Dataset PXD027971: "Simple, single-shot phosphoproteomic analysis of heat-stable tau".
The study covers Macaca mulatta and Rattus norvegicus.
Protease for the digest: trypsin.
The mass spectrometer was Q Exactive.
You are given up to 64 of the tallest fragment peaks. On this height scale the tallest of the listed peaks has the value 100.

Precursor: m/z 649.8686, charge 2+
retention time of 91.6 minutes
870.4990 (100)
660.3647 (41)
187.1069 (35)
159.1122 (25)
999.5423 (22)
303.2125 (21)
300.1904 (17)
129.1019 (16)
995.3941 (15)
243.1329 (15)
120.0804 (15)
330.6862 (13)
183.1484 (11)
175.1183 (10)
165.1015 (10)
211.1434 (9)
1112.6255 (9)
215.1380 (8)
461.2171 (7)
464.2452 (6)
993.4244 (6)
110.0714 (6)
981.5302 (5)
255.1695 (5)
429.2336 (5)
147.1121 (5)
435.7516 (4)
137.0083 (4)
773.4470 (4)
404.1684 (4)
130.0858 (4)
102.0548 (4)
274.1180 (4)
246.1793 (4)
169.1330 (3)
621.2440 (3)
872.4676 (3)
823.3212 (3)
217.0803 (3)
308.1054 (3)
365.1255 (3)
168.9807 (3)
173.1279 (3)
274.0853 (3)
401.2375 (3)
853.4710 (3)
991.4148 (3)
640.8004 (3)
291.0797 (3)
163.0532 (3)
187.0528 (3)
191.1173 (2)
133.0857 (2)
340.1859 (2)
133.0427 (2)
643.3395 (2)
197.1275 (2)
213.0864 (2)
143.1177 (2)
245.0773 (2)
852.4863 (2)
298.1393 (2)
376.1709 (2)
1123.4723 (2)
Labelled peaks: 102.0548 (imm. E); 159.1122 (a2); 169.1330 (internal PV-28); 175.1183 (y1); 183.1484 (internal PL-28); 187.1069 (b2); 197.1275 (internal PV); 211.1434 (internal PL); 215.1380 (internal IE-28); 243.1329 (internal IE); 300.1904 (b3); 330.6862 (y6^2); 340.1859 (internal IEP); 401.2375 (a4); 429.2336 (b4); 435.7516 (y8^2); 464.2452 (y4); 643.3395 (y6-17); 660.3647 (y6); 773.4470 (y7); 852.4863 (y8-18); 853.4710 (y8-17); 870.4990 (y8); 981.5302 (y9-18); 999.5423 (y9); 1112.6255 (y10)
Proposed peptides:
1. SVIEPLPVTSTR	99%
Theoretical neutral mass: 1297.7242 Da
Error: -1.2 ppm
Matched intensity: 66%
Backbone bonds with an ion: 7 of 11
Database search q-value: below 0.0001